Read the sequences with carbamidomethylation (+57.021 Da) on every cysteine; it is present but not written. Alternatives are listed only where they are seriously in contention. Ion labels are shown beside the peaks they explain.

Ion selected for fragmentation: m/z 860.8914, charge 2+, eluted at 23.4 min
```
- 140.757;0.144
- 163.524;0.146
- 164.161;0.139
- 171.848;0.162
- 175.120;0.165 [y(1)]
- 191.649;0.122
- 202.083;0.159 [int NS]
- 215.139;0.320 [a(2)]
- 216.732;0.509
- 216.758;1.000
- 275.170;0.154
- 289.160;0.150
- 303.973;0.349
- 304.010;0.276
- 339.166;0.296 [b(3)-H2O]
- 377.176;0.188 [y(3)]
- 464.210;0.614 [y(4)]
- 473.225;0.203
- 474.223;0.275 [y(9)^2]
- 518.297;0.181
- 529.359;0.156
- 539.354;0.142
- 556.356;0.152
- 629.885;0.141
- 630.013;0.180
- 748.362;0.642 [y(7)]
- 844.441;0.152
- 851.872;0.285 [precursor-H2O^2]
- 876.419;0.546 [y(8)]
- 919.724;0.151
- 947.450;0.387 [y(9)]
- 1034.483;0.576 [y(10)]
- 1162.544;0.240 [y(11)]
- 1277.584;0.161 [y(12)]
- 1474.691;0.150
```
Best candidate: EINSDQSAQGNISSDR [very strong]
Molecular formula: C66H109N23O31 | Theoretical neutral mass: 1719.7660 Da | Intensity explained: 51% | Protein: PDS5 cohesin associated factor A (PDS5A, A0A3Q1MP68) | Observed mass: 1719.768 Da

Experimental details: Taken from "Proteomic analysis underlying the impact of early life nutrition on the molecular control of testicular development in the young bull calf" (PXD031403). The origin of the sample is Bos taurus. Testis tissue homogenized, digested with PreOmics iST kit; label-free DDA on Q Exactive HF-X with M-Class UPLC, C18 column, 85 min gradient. The sample: material: testes parenchyma. Digestion: trypsin. Method used for fragmentation: HCD.